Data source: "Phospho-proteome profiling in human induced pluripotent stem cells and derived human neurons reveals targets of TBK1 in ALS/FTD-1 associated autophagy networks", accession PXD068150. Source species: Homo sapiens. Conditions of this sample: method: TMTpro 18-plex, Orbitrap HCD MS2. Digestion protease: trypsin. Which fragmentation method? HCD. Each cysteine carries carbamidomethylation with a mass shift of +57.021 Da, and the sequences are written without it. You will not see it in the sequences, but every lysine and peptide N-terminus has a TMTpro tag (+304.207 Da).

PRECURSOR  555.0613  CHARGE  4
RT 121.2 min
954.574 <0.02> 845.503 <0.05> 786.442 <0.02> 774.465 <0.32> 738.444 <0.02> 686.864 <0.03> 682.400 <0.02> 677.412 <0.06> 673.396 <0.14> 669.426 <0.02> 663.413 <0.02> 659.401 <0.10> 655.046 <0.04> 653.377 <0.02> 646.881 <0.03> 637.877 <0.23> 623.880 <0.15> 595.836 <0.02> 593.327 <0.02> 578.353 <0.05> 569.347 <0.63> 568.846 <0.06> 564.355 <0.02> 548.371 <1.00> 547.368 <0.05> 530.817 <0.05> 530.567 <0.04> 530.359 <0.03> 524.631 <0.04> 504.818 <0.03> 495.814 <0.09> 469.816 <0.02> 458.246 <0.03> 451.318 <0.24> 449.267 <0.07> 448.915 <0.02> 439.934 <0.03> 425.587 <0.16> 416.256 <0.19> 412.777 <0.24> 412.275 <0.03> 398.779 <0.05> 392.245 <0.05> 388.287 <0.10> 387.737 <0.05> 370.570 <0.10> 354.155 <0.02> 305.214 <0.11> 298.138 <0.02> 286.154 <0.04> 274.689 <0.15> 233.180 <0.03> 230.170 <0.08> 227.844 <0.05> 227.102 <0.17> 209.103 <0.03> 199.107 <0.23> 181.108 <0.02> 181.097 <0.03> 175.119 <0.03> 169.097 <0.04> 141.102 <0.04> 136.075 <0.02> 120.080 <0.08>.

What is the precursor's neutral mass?
A neutral mass of 2216.216 Da follows from (m/z − 1.00728) × 4.

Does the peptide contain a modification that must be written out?
Yes (phosphorylation on S4).

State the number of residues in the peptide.
11 residues in total.

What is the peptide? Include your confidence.
SKPS(ph)FHAPEPK, firm, 99%

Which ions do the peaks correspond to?
F immonium	120.080
internal AP-CO	141.102
internal AP	169.097
internal HA-CO	181.108
internal PE-CO	199.107
internal HA	209.103
internal PE	227.102
y2^2	274.689
internal APE	298.138
intact tag	305.214
y4^2	387.737
b1	392.245
b2^2	412.777
y1	451.318
b6^3	458.246
b4-H3PO4^2	495.814
y2-H2O	530.359
prec-H3PO4^4	530.567
prec-H3PO4^4 M+1	530.817
y2	548.371
b5-H3PO4^2	569.347
b6-H3PO4^2	637.877
y3-H2O	659.401
b7-H3PO4^2	673.396
y3	677.412
b6^2	686.864
y4	774.465
b9-H3PO4^2	786.442
y5	845.503

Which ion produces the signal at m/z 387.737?
The signal at m/z 387.737 corresponds to y4^2, namely the last 4 residues (PEPK), charge 2+.

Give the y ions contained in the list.
y1, y2, y3, y4 and y5.

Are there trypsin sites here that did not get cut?
No.

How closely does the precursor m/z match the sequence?
Against the calculated m/z of 555.0617, the error is -0.7 ppm.